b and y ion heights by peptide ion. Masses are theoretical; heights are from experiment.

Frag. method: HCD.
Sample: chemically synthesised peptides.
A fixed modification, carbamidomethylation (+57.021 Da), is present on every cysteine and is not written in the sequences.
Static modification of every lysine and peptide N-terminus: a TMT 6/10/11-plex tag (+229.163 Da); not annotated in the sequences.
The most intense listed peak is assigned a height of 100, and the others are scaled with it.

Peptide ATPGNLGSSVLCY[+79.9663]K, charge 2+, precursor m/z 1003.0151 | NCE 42
BEGIN PEAKS
301.21: 100 = b1
376.28: 46 = y1
402.26: 77 = b2
556.33: 10 = b4
619.31: 18 = y2
670.37: 29 = b5
779.34: 20 = y3
783.46: 8 = b6
840.48: 9 = b7
892.42: 21 = y4
927.51: 7 = b8
991.49: 7 = y5
1014.54: 11 = b9
1078.52: 6 = y6
1113.61: 6 = b10
1165.55: 2 = y7
1222.57: 7 = y8
1226.69: 3 = b11
1603.78: 2 = y12
END PEAKS

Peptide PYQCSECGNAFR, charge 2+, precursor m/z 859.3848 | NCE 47
BEGIN PEAKS
175.12: 100 = y1
322.19: 15 = y2
327.22: 5 = b1
393.22: 13 = y3
490.29: 46 = b2
564.29: 12 = y5
618.34: 39 = b3
724.32: 15 = y6
778.38: 14 = b4
853.36: 3 = y7
865.41: 8 = b5
940.39: 3 = y8
994.45: 9 = b6
1100.42: 2 = y9
END PEAKS

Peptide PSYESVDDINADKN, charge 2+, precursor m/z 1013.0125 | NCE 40
BEGIN PEAKS
133.06: 6 = y1
414.26: 48 = b2
490.32: 100 = y2
577.32: 26 = b3
605.35: 26 = y3
676.38: 17 = y4
706.36: 62 = b4
790.43: 14 = y5
793.39: 42 = b5
903.51: 19 = y6
1007.49: 35 = b7
1018.54: 11 = y7
1122.52: 48 = b8
END PEAKS

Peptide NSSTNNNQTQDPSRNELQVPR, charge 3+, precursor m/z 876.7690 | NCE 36
BEGIN PEAKS
175.12: 3 = y1
272.17: 10 = y2
344.21: 7 = b1
371.24: 2 = y3
431.25: 3 = b2
499.30: 2 = y4
518.28: 3 = b3
598.33: 100 = y10++
612.38: 7 = y5
619.32: 3 = b4
733.37: 6 = b5
741.43: 2 = y6
847.41: 6 = b6
855.47: 4 = y7
944.44: 1 = b15++
961.45: 4 = b7
1005.49: 1 = y17++
1008.96: 6 = b16++
1056.01: 1 = y18++
1065.50: 2 = b17++
1089.51: 3 = b8
1099.53: 2 = y19++
1129.53: 9 = b18++
1143.05: 3 = y20++
1179.07: 3 = b19++
1190.56: 2 = b9
1195.65: 11 = y10
1227.59: 4 = b20++
1318.62: 1 = b10
1433.65: 21 = b11
END PEAKS

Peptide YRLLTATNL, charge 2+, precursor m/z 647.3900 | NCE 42
BEGIN PEAKS
132.10: 53 = y1
246.14: 67 = y2
347.19: 11 = y3
388.26: 36 = b4++
393.23: 50 = b1
438.78: 100 = b5++
474.30: 89 = b6++
524.82: 100 = b7++
549.33: 56 = b2
581.84: 67 = b8++
662.42: 17 = b3
775.50: 25 = b4
876.55: 50 = b5
901.55: 14 = y8
947.59: 33 = b6
1048.64: 19 = b7
1162.68: 17 = b8
END PEAKS